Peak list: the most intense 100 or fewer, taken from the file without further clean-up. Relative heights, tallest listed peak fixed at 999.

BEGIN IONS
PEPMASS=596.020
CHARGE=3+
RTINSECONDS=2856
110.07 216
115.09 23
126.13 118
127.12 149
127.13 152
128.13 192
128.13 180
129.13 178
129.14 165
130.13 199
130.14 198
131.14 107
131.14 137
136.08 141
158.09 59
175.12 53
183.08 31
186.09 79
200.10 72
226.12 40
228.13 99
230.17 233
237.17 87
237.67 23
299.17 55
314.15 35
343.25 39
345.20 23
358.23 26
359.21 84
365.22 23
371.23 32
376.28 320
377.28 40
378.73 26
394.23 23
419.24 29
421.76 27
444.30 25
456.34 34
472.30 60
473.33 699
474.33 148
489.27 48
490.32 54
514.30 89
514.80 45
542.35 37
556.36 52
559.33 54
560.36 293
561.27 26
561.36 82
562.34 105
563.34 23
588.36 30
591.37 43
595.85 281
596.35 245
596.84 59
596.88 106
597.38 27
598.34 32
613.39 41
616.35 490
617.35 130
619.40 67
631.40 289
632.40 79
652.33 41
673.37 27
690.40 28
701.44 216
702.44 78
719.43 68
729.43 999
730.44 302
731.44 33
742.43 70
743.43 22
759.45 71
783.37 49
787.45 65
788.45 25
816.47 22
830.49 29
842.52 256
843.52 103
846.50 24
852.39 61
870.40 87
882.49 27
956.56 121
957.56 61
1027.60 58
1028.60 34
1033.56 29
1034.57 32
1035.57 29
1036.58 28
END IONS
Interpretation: [TMT6plex]-EISGIINAQASPK[TMT6plex]
P(correct): 99%
Molecular formula: C73[13C]8H138N18[15N]2O24 | Calculated monoisotopic mass: 1785.0402 Da | Share of listed intensity explained: 75% | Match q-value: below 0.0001 | Protein match: 11-beta-hydroxysteroid dehydrogenase 1 (Hsd11b1, P50172) | Residues: 226-238 | Species: Mus musculus | Observed mass: 1785.038 Da
Fragment ions: 376.28 = y1, 473.33 = y2, 237.17 = y2++, 560.36 = y3, 631.40 = y4, 759.45 = y5, 830.49 = y6, 359.21 = b1, 472.30 = b2, 559.33 = b3, 616.35 = b4, 729.43 = b5, 842.52 = b6, 956.56 = b7, 1027.60 = b8, 542.35 = y3-H2O, 613.39 = y4-H2O, 742.43 = y5-NH3, 371.23 = y5-H2O++, 598.34 = b4-H2O, 444.30 = a2, 701.44 = a5, 158.09 = internal NA-CO, 186.09 = internal NA, 200.10 = internal AQ, 228.13 = internal IN, 299.17 = internal INA, 314.15 = internal NAQ, 230.17 = intact tag, 126.13 = reporter, 127.12 = reporter, 127.13 = reporter, 128.13 = reporter, 128.13 = reporter, 129.13 = reporter, 129.14 = reporter, 130.13 = reporter, 130.14 = reporter, 131.14 = reporter, 131.14 = reporter, 237.67 = y2++ M+1, 377.28 = y1 M+1, 474.33 = y2 M+1, 561.36 = y3 M+1, 617.35 = b4 M+1, 632.40 = y4 M+1, 702.44 = a5 M+1, 730.44 = b5 M+1, 731.44 = b5 M+2, 743.43 = y5-NH3 M+1, 843.52 = b6 M+1, 957.56 = b7 M+1, 1028.60 = b8 M+1
Looks chimeric with: [TMT6plex]-INVYYNEATGGK[TMT6plex] (3+, m/z 596.33): 490.32 = y3, 556.36 = b3, 591.37 = y4, 719.43 = b4, 882.49 = b5

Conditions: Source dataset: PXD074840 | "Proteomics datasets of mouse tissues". Sample: Mus musculus. Digestion protease: trypsin. MS/MS on Orbitrap Exploris 240, fragmentation by HCD.